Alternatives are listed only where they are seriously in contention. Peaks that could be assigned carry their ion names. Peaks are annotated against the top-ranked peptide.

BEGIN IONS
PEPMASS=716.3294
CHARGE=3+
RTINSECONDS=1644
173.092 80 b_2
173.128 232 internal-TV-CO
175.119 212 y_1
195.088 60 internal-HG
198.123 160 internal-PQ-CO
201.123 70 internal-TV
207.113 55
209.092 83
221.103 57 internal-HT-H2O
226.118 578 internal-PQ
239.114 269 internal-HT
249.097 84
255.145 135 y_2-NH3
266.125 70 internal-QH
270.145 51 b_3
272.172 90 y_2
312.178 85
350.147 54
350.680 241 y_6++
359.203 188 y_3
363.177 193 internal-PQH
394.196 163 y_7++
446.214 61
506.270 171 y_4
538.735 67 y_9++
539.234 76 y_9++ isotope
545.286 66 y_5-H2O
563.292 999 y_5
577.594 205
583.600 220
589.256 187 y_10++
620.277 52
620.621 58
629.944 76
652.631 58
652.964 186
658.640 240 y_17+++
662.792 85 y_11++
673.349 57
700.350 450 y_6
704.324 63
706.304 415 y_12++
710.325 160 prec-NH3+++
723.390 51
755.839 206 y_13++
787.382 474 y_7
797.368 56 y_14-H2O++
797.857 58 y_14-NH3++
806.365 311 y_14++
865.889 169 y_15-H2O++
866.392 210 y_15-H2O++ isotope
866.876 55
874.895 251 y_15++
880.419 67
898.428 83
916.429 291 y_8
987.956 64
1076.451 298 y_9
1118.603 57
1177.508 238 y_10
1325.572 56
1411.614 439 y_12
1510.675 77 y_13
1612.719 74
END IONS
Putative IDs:
  ATPQHTVSFTC(+57.02)ESHGFSPR picked at isotope +1 (prob. 85%)
Elemental formula: C92H136N28O30S
Intensity explained: 82%
Bond coverage: 17 of 18
Precursor neutral mass: 2145.966 Da (M+1 peak)

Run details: Biological source: Homo sapiens. The sample: clinical group: rheumatoid arthritis; material: CD14+ monocytes; method: LC-MS/MS Q Exactive. The protein sample was treated with trypsin for digestion. Fragmentation type: HCD.